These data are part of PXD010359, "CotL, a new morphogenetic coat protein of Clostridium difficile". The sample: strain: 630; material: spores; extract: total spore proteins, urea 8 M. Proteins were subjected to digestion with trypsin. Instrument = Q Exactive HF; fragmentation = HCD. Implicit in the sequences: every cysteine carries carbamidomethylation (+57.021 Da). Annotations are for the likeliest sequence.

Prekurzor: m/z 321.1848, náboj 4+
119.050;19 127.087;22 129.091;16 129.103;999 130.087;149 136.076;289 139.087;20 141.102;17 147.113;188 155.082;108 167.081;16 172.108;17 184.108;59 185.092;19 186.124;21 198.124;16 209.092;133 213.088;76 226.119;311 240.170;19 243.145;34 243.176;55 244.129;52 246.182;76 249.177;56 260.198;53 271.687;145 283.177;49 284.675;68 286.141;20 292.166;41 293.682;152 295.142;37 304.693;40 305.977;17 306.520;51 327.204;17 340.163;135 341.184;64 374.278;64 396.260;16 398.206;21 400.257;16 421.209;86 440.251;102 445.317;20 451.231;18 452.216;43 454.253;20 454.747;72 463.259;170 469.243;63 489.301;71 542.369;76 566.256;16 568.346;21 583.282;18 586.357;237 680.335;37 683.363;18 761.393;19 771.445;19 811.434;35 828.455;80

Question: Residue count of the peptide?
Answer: It contains 12 residues.

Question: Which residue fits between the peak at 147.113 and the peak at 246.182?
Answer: Observed difference: 99.069. Matching residue: valine (V). Residue mass: 99.068.

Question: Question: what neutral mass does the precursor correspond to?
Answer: The m/z less the proton mass (1.00728), all multiplied by 4, is 1280.710 Da.

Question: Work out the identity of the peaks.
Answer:
147.113 → y1
246.182 → y2
374.278 → y3
489.301 → y4
586.357 → y5
293.682 → y5^2+
771.445 → y7
828.455 → y8
463.259 → y9^2+
129.103 → y1-H2O
130.087 → y1-NH3
568.346 → y5-H2O
284.675 → y5-H2O^2+
683.363 → y6-NH3
811.434 → y8-NH3
454.253 → y9-H2O^2+
454.747 → y9-NH3^2+
226.119 → int(PGA)
283.177 → int(KPG)
340.163 → int(PGAN)
341.184 → int(DKP)
398.206 → int(DKPG)
440.251 → int(PDKV)

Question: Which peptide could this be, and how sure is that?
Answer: IDKPGANPDKVK
Certainty: very high

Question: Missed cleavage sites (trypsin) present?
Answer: 1 missed: after K10.

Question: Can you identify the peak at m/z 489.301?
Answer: That peak, m/z 489.301, is y4: the last 4 residues (DKVK), charge 1+.

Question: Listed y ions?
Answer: y1, y2, y3, y4, y5, y7, y8 and y9.

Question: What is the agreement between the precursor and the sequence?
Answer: The error is +1.0 ppm, given a calculated m/z of 321.1845.